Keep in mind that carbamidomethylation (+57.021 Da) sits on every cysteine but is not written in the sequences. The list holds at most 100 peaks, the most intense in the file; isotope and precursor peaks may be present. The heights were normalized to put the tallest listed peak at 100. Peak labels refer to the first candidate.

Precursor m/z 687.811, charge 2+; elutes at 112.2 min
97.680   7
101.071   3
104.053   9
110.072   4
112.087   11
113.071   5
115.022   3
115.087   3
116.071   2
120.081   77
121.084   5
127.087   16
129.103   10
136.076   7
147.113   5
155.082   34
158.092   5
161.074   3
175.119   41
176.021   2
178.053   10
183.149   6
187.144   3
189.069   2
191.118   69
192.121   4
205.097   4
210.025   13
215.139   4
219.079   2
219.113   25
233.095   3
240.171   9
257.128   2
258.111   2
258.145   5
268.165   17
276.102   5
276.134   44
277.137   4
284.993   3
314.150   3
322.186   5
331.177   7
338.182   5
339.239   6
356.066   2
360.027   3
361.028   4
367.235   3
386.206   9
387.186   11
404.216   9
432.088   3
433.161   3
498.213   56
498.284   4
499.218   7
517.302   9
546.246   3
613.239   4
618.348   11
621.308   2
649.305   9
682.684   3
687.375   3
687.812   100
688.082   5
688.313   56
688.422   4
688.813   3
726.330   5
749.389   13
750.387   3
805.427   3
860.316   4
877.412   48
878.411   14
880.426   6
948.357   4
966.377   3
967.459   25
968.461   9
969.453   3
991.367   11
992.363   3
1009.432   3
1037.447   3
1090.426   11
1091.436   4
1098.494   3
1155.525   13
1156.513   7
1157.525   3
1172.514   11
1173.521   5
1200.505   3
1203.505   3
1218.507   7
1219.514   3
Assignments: 175.119 = y1+ +R; 338.182 = y2+ +Y; 498.213 = y3+ +C; 613.239 = y4+ +D; 726.330 = y5+ +L; 155.082 = b2+ +GP; 268.165 = b3+ +I; 367.235 = b4+ +V; 649.305 = b6+ +ME[Cation:Na]; 877.412 = b8+ +LD; 1037.447 = b9+ +C; 1200.505 = b10+ +Y; 158.092 = y1-NH3+; 860.316 = y6-NH3+; 991.367 = y7-NH3+; 1090.426 = y8-NH3+; 1203.505 = y9-NH3+; 127.087 = a2+; 240.171 = a3+; 339.239 = a4+; 621.308 = a6+; 1172.514 = a10+; 687.812 = prec++; 104.053 = imm M; 112.087 = imm R-NH3; 136.076 = imm Y; 499.218 = y3+ isotope; 688.313 = prec++ isotope; 688.813 = prec++ 2nd isotope; 878.411 = b8+ isotope; 992.363 = y7-NH3+ isotope; 1091.436 = y8-NH3+ isotope; 1173.521 = a10+ isotope
Proposed peptides:
  GPIVMELDCYR plus a sodium ion in place of a proton (+21.982 Da), site not determined (0.90)
Taxon: Leishmania tarentolae; Measured neutral mass: 1373.607 Da

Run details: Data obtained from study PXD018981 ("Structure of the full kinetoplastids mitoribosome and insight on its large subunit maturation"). The study covers Leishmania tarentolae and Trypanosoma cruzi cruzi. Digestion was done with trypsin. Spectra were acquired on Q Exactive.